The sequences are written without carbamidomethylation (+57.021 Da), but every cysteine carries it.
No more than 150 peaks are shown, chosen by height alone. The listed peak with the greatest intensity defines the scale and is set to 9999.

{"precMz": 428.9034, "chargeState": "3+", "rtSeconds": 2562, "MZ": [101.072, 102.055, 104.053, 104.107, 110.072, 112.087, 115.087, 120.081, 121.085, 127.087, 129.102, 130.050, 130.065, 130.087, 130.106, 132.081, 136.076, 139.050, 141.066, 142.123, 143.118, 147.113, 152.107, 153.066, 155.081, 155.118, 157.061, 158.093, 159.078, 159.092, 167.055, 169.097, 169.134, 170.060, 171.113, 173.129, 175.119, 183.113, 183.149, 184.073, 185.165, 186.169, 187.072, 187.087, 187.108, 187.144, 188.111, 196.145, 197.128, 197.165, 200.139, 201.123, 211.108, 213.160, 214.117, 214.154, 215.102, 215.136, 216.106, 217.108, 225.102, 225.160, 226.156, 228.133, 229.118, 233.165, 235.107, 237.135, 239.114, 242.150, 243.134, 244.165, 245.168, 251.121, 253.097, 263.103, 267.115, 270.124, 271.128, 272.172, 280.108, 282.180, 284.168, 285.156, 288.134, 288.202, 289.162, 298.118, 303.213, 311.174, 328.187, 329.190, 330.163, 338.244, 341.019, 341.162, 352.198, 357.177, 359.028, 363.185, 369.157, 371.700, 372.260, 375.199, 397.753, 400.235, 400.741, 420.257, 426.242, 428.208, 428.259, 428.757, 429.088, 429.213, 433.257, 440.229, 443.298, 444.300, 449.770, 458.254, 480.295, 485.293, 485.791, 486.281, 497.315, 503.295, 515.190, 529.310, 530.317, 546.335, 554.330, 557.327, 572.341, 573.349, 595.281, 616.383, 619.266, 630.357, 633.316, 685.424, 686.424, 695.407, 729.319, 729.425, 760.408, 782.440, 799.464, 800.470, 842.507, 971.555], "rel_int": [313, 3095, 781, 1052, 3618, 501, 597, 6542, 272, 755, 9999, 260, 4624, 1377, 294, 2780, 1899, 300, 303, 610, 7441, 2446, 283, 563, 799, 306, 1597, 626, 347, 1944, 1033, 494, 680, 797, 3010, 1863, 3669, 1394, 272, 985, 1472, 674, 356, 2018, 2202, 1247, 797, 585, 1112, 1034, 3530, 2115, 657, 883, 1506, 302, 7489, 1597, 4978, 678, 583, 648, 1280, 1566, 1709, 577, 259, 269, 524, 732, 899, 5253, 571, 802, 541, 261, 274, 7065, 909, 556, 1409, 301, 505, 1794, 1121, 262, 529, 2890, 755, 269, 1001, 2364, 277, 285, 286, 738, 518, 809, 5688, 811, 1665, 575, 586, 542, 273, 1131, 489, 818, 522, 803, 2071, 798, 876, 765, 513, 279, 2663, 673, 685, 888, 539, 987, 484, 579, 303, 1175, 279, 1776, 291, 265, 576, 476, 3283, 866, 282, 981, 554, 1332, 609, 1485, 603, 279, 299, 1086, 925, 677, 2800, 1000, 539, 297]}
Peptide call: EWAVNLEAKPK
Match confidence: 0.99
Modifications: none | Elemental formula: C59H93N15O17 | Monoisotopic mass: 1283.6874 Da | Intensity explained: 27% | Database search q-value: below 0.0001 | Protein match: RibD domain protein (MXAN_1766, Q1DBF7) | Residues: 71-81 | Taxon: Myxococcus xanthus
Annotated peaks:
mz,ion
102.055,a1
129.102,y1-H2O
130.087,y1-NH3
147.113,y1
159.092,immonium W
226.156,y2-H2O
244.165,y2
245.168,y2 13C
285.156,internal-AVN
288.134,a2
298.118,b2-H2O
357.177,internal-NLE
369.157,b3-H2O
372.260,y3
400.235,y7^2
443.298,y4
444.300,y4 13C
449.770,y8^2
485.293,y9^2
485.791,y9^2 13C
554.330,y5-H2O
572.341,y5
573.349,y5 13C
685.424,y6
686.424,y6 13C
782.440,y7-NH3
799.464,y7
800.470,y7 13C
Looks chimeric with: LTVEIVTPEKR (3+, m/z 428.92): y1 175.119, y2 303.213, y4 529.310, y5 630.357, y6 729.425, y7 842.507, y8 971.555

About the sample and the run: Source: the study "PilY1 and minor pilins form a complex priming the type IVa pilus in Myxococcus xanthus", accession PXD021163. The origin of the sample is Myxococcus xanthus DK 1622. enzyme=trypsin. The measurements were made on Q Exactive.